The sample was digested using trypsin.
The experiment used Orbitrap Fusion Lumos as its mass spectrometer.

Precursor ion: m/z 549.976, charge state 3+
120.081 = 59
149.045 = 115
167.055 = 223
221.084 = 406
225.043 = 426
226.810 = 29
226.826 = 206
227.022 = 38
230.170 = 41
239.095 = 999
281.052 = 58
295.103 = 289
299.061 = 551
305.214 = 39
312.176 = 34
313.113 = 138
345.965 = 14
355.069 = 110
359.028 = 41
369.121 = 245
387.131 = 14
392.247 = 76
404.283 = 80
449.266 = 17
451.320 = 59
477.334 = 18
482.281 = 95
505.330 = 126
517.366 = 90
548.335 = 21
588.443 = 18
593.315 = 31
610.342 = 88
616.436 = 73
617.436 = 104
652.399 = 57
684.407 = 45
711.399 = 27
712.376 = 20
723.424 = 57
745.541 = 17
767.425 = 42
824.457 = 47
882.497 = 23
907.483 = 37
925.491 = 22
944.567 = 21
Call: [TMTpro]-SLFDGTLQGIHR - good, 90%
Formula: C67[13C]7H119N19[15N]2O21 | Bonds covered: 9 of 11 | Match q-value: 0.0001 | Neutral mass: 1646.906 Da | Stretches of unproven order: G9-I10, H11-R12
Assigned peaks:
| m/z | ion |
|---|---|
| 505.330 | b2 |
| 482.281 | y4 |
| 610.342 | y5 |
| 392.247 | b1 |
| 120.081 | immonium F |
| 652.399 | b3 |
| 723.424 | y6 |
| 824.457 | b5 |
| 767.425 | b4 |
| 305.214 | cleaved tag |
| 907.483 | b6-H2O |
| 312.176 | y2 |
| 593.315 | y5-NH3 |
| 925.491 | b6 |
| 477.334 | a2 |